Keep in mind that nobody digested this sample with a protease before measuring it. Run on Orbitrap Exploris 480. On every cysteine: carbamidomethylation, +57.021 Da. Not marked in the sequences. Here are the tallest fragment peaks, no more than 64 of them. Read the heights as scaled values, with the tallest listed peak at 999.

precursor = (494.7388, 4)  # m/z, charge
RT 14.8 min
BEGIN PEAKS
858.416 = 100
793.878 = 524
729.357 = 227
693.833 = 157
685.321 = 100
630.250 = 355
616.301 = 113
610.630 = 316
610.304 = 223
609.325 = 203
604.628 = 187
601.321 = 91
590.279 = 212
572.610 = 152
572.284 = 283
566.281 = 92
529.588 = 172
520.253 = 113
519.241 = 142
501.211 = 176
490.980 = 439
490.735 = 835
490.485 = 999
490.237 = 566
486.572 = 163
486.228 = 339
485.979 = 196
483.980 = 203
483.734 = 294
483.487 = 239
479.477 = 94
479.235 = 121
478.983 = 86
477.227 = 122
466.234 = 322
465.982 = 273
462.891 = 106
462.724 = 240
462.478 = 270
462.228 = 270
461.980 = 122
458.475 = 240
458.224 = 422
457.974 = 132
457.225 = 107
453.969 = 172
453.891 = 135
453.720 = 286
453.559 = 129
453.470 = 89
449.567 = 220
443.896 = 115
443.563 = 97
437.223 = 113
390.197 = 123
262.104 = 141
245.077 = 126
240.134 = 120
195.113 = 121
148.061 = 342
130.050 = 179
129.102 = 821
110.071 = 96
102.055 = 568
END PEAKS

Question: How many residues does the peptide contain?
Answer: It contains 16 residues.

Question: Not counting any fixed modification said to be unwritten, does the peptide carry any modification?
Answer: Modifications to report: none.

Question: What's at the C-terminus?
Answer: Glutamate, i.e. E.

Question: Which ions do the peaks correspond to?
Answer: {"E immonium": 102.055, "y1-H2O": 130.050, "y1": 148.061, "y2-NH3": 245.077, "y2": 262.104, "y3": 390.197, "y14⁴⁺": 437.223, "y11³⁺": 449.567, "y8-H2O²⁺": 458.224, "b11³⁺": 462.891, "y15⁴⁺": 465.982, "y15⁴⁺ 13C": 466.234, "b12³⁺": 486.572, "parent-H2O⁴⁺": 490.237, "parent-NH3⁴⁺": 490.485, "parent-NH3⁴⁺ 13C": 490.735, "b4": 501.211, "y4": 519.241, "b13³⁺": 529.588, "b14³⁺": 572.284, "y5": 590.279, "y10²⁺": 609.325, "b15³⁺": 610.304, "b5": 630.250, "b11-NH3²⁺": 685.321, "b11²⁺": 693.833, "b12²⁺": 729.357, "b13²⁺": 793.878}

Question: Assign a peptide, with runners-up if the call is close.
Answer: DDRNEEKRITEAEKNE (99%)